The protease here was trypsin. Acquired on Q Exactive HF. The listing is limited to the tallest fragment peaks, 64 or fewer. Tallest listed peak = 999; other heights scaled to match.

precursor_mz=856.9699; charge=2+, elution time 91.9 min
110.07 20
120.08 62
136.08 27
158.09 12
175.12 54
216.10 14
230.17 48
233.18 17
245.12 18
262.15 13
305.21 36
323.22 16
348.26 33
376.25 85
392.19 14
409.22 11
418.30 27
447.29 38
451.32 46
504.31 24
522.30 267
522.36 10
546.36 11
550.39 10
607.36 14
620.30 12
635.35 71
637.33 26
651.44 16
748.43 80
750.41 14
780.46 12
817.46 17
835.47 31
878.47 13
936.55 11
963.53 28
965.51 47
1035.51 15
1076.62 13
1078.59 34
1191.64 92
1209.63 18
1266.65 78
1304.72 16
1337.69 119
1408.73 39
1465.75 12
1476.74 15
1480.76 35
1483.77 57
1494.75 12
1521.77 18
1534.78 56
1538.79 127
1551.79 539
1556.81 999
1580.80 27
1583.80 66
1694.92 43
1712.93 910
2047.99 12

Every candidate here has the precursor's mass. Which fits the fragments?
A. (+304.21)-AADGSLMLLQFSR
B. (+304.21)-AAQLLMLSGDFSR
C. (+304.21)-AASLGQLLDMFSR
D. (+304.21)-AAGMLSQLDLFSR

D fits best.

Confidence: 99%
Peak annotations: y1+ = 175.12 | y2+ = 262.15 | y3+ = 409.22 | y4+ = 522.30 | y5+ = 637.33 | y6+ = 750.41 | y7+ = 878.47 | y8+ = 965.51 | y9+ = 1078.59 | y10+ = 1209.63 | y11+ = 1266.65 | y12+ = 1337.69 | b1+ = 376.25 | b2+ = 447.29 | b3+ = 504.31 | b4+ = 635.35 | b5+ = 748.43 | b6+ = 835.47 | b7+ = 963.53 | b8+ = 1076.62 | b9+ = 1191.64 | b10+ = 1304.72 | y1-NH3+ = 158.09 | y2-NH3+ = 245.12 | y3-NH3+ = 392.19 | y5-NH3+ = 620.30 | b6-H2O+ = 817.46 | a1+ = 348.26 | a4+ = 607.36 | p+ = 1712.93 | immonium F = 120.08 | intact tag = 305.21